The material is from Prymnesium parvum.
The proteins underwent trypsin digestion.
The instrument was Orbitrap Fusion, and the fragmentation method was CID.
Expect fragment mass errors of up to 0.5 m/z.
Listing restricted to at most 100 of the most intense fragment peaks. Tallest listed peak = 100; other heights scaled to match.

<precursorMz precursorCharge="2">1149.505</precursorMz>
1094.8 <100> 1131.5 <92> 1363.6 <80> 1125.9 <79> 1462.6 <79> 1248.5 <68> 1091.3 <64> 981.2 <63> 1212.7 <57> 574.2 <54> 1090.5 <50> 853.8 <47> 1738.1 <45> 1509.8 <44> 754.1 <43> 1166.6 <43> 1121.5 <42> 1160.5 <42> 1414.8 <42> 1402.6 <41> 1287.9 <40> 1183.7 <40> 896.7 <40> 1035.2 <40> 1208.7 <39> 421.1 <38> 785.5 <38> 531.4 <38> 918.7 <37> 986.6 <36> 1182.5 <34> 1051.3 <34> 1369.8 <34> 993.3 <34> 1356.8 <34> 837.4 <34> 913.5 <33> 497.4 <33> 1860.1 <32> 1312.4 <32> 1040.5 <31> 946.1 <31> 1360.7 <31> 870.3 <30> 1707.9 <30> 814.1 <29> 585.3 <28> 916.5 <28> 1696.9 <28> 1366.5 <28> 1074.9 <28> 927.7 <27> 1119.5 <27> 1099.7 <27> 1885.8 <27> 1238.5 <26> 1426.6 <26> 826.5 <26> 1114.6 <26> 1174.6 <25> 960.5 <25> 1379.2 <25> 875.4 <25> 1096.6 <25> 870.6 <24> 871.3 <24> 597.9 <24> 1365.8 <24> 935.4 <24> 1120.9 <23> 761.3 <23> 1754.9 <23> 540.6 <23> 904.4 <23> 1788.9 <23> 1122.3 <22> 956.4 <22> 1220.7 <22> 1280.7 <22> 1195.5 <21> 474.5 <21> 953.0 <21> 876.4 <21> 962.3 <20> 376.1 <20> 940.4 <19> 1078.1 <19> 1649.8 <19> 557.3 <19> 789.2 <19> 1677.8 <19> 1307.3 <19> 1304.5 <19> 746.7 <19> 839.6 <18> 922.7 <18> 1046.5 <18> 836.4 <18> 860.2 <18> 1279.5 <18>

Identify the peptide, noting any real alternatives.
- AQVNPYYVDASADDSQPTDNK [high]

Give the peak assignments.
376.1 y3, 557.3 y5-NH3, 574.2 y5, 836.4 b7, 904.4 y8, 935.4 b8, 1090.5 y10, 1121.5 b10, 1122.3 b10 iso1, 1208.7 b11, 1248.5 y12, 1279.5 b12, 1363.6 y13, 1462.6 y14, 1788.9 y16, 1885.8 y17

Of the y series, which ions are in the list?
y3, y5, y8, y10, y12, y13, y14, y16 and y17.